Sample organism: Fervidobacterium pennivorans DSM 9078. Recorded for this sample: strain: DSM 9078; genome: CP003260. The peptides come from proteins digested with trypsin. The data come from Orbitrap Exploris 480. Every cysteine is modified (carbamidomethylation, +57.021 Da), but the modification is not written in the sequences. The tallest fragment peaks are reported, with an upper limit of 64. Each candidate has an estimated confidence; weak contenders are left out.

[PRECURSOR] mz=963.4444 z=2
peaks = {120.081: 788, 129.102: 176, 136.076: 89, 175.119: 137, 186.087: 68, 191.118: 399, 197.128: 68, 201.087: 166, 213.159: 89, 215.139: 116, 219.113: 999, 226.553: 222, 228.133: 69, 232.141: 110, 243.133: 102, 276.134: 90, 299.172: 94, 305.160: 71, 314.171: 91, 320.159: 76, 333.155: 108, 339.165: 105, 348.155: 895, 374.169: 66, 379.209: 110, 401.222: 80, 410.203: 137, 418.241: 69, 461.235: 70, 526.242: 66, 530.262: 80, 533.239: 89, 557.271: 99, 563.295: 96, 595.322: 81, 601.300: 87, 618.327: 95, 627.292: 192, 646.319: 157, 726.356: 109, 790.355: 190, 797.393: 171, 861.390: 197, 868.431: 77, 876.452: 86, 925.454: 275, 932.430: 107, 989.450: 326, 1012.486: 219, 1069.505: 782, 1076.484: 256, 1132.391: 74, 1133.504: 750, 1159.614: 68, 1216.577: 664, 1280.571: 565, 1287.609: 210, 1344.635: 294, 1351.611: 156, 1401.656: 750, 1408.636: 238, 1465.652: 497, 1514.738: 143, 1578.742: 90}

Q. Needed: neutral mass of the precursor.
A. 1924.874 Da, the result of (m/z minus 1.00728) times 2.

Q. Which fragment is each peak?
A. 175.119 y1 +R, 232.141 y2 +G, 379.209 y3 +F, 526.242 y4 +M(ox), 627.292 y5 +T, 790.355 y6 +Y, 861.390 y7 +A, 932.430 y8 +A, 989.450 y9 +G, 1076.484 y10 +S, 1133.504 y11 +G, 1280.571 y12 +F, 1351.611 y13 +A, 1408.636 y14 +G, 1465.652 y15 +G, 1578.742 y16 +L, 219.113 b2 +FA, 348.155 b3 +E, 461.235 b4 +L, 646.319 b7 +GGA, 563.295 y5-CH4SO, 726.356 y6-CH4SO, 797.393 y7-CH4SO, 868.431 y8-CH4SO, 925.454 y9-CH4SO, 1012.486 y10-CH4SO, 1069.505 y11-CH4SO, 1216.577 y12-CH4SO, 1287.609 y13-CH4SO, 1344.635 y14-CH4SO, 1401.656 y15-CH4SO, 1514.738 y16-CH4SO, 557.271 b6-H2O, 191.118 a2, 320.159 a3, 618.327 a7, 186.087 internal-GGA, 201.087 internal-AE, 215.139 internal-EL-CO, 228.133 internal-LGG, 243.133 internal-EL, 276.134 internal-GAF, 299.172 internal-LGGA, 314.171 internal-AEL, 333.155 internal-GGAF, 120.081 imm F, 136.076 imm Y

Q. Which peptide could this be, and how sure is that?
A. FAELGGAFGSGAAYTM(ox)FGR - firm, 99%

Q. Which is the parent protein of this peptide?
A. Protein-export membrane protein SecG (Ferpe_1921, H9UEM7), residues 28 to 46.

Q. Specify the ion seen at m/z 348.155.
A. That peak, m/z 348.155, is b3: the first 3 residues (FAE), charge 1+.

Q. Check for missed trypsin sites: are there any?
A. The peptide contains none.